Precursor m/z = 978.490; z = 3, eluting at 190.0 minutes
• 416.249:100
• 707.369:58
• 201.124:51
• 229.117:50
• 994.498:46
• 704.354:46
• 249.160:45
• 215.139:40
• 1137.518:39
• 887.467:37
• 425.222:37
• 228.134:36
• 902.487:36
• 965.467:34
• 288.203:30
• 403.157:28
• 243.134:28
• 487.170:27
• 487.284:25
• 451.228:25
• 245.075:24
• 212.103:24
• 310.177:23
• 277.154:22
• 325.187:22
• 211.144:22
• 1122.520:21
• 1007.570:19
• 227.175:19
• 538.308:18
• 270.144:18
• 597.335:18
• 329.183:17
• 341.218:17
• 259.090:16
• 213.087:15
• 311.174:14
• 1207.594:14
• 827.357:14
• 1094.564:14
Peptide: EVVEPVTIM(+15.99)EC(+57.02)PPMVIVGMVGYAPTAK 30%; or EVVEPVTIMEC(+57.02)PPM(+15.99)VIVGMVGYAPTAK 30%
The fragments leave the site open.
Assignments (top candidate): 416.249 [y4+], 707.369 [y7+], 201.124 [a2+], 229.117 [b2+], 994.498 [y10+], 425.222 [int(PPMV)], 487.284 [y5+], 310.177 [b3-H2O+], 270.144 [int(APT)]

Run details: In terms of species, the sample is from Schistosoma mansoni. Recorded for this sample: material: male head; time: adult, 45 days after mouse infection; sex: male. enzyme=trypsin.